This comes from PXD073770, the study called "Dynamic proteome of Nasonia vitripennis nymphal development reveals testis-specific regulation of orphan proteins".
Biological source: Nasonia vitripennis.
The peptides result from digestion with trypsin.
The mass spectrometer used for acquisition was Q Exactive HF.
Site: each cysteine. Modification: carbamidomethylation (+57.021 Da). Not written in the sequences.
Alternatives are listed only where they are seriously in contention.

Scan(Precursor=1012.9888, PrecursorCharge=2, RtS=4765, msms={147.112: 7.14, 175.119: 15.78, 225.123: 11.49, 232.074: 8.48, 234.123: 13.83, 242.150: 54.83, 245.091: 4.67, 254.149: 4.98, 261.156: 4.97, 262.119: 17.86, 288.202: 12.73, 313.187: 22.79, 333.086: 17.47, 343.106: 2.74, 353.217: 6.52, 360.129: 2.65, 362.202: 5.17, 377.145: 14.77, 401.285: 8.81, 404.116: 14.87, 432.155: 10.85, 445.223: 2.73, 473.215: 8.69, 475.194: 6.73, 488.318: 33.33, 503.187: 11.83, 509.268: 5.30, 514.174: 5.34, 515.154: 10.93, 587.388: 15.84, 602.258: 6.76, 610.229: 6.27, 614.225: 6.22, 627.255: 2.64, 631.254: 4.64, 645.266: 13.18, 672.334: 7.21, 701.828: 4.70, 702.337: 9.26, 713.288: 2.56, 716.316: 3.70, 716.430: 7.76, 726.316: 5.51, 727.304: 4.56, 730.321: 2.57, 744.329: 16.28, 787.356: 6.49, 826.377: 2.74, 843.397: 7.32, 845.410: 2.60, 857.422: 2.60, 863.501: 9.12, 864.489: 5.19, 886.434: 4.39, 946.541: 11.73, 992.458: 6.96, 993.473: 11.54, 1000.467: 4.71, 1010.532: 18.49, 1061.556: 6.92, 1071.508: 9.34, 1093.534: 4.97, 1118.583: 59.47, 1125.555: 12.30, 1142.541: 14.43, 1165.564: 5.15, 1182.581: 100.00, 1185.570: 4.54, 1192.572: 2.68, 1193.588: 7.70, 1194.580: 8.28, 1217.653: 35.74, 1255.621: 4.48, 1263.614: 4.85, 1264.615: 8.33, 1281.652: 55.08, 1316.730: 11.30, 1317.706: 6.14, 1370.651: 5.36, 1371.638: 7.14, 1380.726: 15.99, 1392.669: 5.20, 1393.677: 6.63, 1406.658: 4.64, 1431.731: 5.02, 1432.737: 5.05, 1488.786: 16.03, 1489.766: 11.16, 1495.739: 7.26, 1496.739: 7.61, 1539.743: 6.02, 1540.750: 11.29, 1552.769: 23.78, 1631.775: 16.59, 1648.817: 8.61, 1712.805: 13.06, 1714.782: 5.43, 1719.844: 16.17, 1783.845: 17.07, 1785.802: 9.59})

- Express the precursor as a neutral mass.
  From (m/z − 1.00728) × 2 we get 2023.963 Da.

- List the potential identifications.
  LQACGDVVGDM[+15.9949]FEVSIIR 0.99

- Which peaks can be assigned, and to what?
  175.12 (y1), 225.12 (b2-NH3), 232.07 (internal AC), 242.15 (b2), 288.20 (y2), 313.19 (b3), 333.09 (internal CGD), 401.29 (y3), 432.16 (internal CGDV), 445.22 (a4), 473.22 (b4), 488.32 (y4), 587.39 (y5), 627.26 (b6-H2O), 645.27 (b6), 716.43 (y6), 726.32 (b7-H2O), 727.30 (b7-NH3), 744.33 (b7), 826.38 (b8-NH3), 843.40 (b8), 863.50 (y7), 946.54 (y8-CH4SO), 1010.53 (y8), 1061.56 (y9-CH4SO), 1118.58 (y10-CH4SO), 1125.56 (y9), 1165.56 (y10-NH3), 1182.58 (y10), 1217.65 (y11-CH4SO), 1264.62 (y11-NH3), 1281.65 (y11), 1380.73 (y12), 1495.74 (y13), 1496.74 (y13 isotope), 1552.77 (y14), 1712.81 (y15), 1719.84 (y16-CH4SO), 1783.85 (y16)

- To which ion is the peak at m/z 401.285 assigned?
  It is y3 at m/z 401.285: the last 3 residues (IIR), charge 1+.

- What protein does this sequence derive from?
  Cytosol aminopeptidase domain-containing protein (A0A7M7M2T3), residues 481 to 498; the same sequence is also encoded elsewhere (other genes: 3).

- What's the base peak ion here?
  Assignment for m/z 1182.581: y10, i.e. the last 10 residues (GDMFEVSIIR), charge 1+.

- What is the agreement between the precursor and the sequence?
  Expected m/z 1012.9926; deviation -3.8 ppm.